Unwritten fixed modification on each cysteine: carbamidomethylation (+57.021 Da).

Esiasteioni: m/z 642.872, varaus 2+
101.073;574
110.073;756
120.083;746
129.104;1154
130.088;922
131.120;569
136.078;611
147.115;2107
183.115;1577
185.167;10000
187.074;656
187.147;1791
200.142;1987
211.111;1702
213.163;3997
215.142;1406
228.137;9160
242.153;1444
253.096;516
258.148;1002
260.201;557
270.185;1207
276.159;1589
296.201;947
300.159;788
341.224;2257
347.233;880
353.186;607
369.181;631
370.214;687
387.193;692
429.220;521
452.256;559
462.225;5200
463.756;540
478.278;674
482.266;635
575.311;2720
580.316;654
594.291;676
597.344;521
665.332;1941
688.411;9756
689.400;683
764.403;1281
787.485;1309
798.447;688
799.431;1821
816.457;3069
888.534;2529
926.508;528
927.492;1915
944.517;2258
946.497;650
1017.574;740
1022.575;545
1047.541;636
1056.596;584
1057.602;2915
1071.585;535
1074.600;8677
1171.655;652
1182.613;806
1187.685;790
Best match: LNLQQLIGEEK
Confidence in the match: confident, 99%
Molecular formula: C56H97N15O19 | Bonds covered: 9 of 10 | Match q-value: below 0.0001 | Residues the ladder does not order: G8-E9
Interpreted peaks: 101.07 = imm(Q); 129.10 = y1-H2O; 130.09 = y1-NH3; 147.12 = y1; 187.07 = internal GE; 200.14 = a2; 211.11 = b2-NH3; 228.14 = b2; 242.15 = internal LQ; 258.15 = y2-H2O; 276.16 = y2; 300.16 = internal IGE; 341.22 = b3; 370.21 = internal LQQ; 387.19 = y3-H2O; 452.26 = b4-NH3; 462.23 = y4; 463.76 = y8-H2O^2+; 575.31 = y5; 580.32 = b5-NH3; 597.34 = b5; 798.45 = y7-H2O; 799.43 = y7-NH3; 816.46 = y7; 926.51 = y8-H2O; 927.49 = y8-NH3; 944.52 = y8; 1057.60 = y9; 1171.66 = y10
Apparently also in the isolation window: HDVIEAVLTSNQEDLIK (3+, m/z 642.01): 253.10 = b2; 260.20 = y2; 665.33 = b6; 764.40 = b7; 946.50 = y8; 1047.54 = y9

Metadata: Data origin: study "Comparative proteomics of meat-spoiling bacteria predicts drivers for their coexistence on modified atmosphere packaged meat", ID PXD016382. Conditions of this sample: material: bacterial cells; medium: meat simulation medium; time: exponential growth phase. The protein sample was treated with trypsin for digestion. The instrument in this experiment was Q Exactive HF-X; ions were fragmented by HCD.